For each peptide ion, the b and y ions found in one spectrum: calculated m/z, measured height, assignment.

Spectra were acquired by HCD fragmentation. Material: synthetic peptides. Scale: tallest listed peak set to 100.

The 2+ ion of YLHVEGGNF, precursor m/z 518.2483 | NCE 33
166.09(83) y1,
277.15(2) b2,
280.13(4) y2,
321.67(1) b5++,
350.18(3) b6++,
378.69(2) b7++,
394.17(1) y4,
414.21(100) b3,
513.28(38) b4,
642.32(28) b5,
699.35(14) b6,
756.37(32) b7,
759.34(1) y7,
870.41(23) b8

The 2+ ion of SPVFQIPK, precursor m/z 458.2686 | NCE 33
147.11(13) y1,
185.09(36) b2,
244.17(100) y2,
284.16(15) b3,
357.25(16) y3,
414.75(60) y7++,
431.23(5) b4,
485.31(10) y4,
559.29(8) b5,
632.38(81) y5,
672.37(4) b6,
731.45(51) y6,
828.50(5) y7

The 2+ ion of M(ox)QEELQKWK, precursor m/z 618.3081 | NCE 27
147.11(59) y1,
276.10(73) b2,
333.19(82) y2,
405.14(41) b3,
461.29(41) y3,
534.19(36) b4,
544.79(14) y8++,
589.35(27) y4,
647.27(32) b5,
702.43(41) y5,
775.33(23) b6,
831.47(50) y6,
903.42(14) b7,
960.51(100) y7,
1088.57(9) y8,
1089.50(27) b8

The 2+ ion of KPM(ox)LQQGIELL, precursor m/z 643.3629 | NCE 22
132.10(10) y1,
226.15(2) b2,
245.19(38) y2,
374.23(15) y3,
400.21(5) b7++,
456.75(16) b8++,
486.27(4) b4,
521.27(100) b9++,
544.33(2) y5,
577.82(88) b10++,
614.33(6) b5,
672.39(3) y6,
742.39(9) b6,
799.41(10) b7,
912.50(41) b8,
1041.54(97) b9,
1154.62(10) b10

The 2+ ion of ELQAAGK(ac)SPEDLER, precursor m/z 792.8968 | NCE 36
175.12(34) y1,
243.13(9) b2,
304.16(7) y2,
371.19(21) b3,
417.25(53) y3,
442.23(10) b4,
513.27(2) b5,
532.27(16) y4,
661.32(2) y5,
758.37(58) y6,
845.40(74) y7,
1015.51(21) y8,
1072.53(100) y9,
1143.56(67) y10,
1214.60(54) y11,
1342.66(5) y12

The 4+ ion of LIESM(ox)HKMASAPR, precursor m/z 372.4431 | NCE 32
136.59(10) y2++,
175.12(57) y1,
215.62(2) y4++,
227.18(12) b2,
272.17(100) y2,
299.83(3) y8+++,
343.21(31) y3,
377.85(3) y10+++,
380.71(9) y7++,
430.24(78) y4,
449.24(40) y8++,
501.28(81) y5,
522.76(7) y9++,
529.26(2) b9++,
566.27(19) y10++,
590.29(21) b5,
630.79(15) y11++,
632.32(89) y6,
760.41(42) y7,
897.47(11) y8

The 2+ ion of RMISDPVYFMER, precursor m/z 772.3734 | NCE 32
175.12(27) y1,
288.15(2) b2,
488.26(3) b4,
555.28(2) b9++,
582.27(4) y4,
603.29(92) b5,
745.33(3) y5,
799.41(9) b7,
941.45(100) y7,
962.48(9) b8,
1109.54(6) b9,
1143.51(4) y9,
1256.60(3) y10,
1369.63(9) b11,
1387.64(7) y11

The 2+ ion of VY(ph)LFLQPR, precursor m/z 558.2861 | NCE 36
175.12(8) y1,
272.17(39) y2,
343.11(97) b2,
400.23(22) y3,
456.19(28) b3,
513.31(38) y4,
603.26(6) b4,
660.38(65) y5,
773.47(100) y6,
1016.50(43) y7

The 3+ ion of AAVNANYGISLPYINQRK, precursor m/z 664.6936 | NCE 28
143.08(27) b2,
242.15(18) b3,
303.21(2) y2,
356.19(9) b4,
427.23(9) b5,
431.27(3) y3,
459.76(43) y7++,
516.30(6) y8++,
541.27(2) b6,
545.32(15) y4,
559.82(20) y9++,
616.36(7) y10++,
644.87(52) y11++,
658.40(8) y5,
704.34(3) b7,
726.40(38) y12++,
761.36(1) b8,
783.43(50) y13++,
818.94(54) y14++,
821.46(8) y6,
874.44(2) b9,
875.97(90) y15++,
918.52(100) y7,
925.50(25) y16++,
961.02(2) y17++,
1031.60(10) y8,
1118.63(29) y9,
1231.72(4) y10,
1288.74(11) y11,
1451.80(3) y12

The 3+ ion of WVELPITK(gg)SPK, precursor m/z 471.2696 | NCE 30
147.11(14) y1,
244.17(31) y2,
286.15(13) b2,
331.20(24) y3,
337.70(8) y5++,
415.20(27) b3,
442.76(29) y7++,
499.31(5) y8++,
528.28(31) b4,
573.34(26) y4,
625.33(17) b5,
633.35(7) b10++,
674.38(100) y5,
787.47(11) y6,
884.52(14) y7,
997.60(4) y8

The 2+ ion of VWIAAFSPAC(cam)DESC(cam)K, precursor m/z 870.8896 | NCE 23
147.11(2) y1,
286.15(69) b2,
307.14(3) y2,
394.18(6) y3,
399.24(39) b3,
470.28(28) b4,
523.22(4) y4,
541.31(40) b5,
638.24(5) y5,
671.77(4) y12++,
688.38(40) b6,
728.32(23) y13++,
775.41(23) b7,
798.28(5) y6,
821.36(5) y14++,
869.31(3) y7,
943.50(2) b9,
966.37(100) y8,
1053.40(96) y9,
1200.47(74) y10,
1271.50(45) y11,
1342.54(47) y12,
1347.60(2) b12,
1455.62(20) y13

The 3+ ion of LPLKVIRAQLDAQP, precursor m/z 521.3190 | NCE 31
116.07(100) y1,
211.14(18) b2,
324.23(6) b3,
452.32(5) b4,
510.34(11) b9++,
551.39(6) b5,
566.88(8) b10++,
624.40(57) b11++,
659.91(53) b12++,
664.48(2) b6,
723.94(25) b13++,
724.93(6) y13++,
820.58(2) b7,
1019.67(2) b9,
1247.78(3) b11,
1318.82(6) b12

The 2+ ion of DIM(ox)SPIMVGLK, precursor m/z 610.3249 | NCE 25
147.11(6) y1,
229.12(34) b2,
260.20(1) y2,
317.22(21) y3,
376.15(55) b3,
379.24(4) y7++,
416.29(9) y4,
463.19(14) b4,
496.27(75) y9++,
547.33(9) y5,
552.81(9) y10++,
660.41(3) y6,
673.32(3) b6,
757.46(79) y7,
804.36(3) b7,
844.50(100) y8,
903.43(7) b8,
960.45(1) b9,
991.53(72) y9,
1073.54(2) b10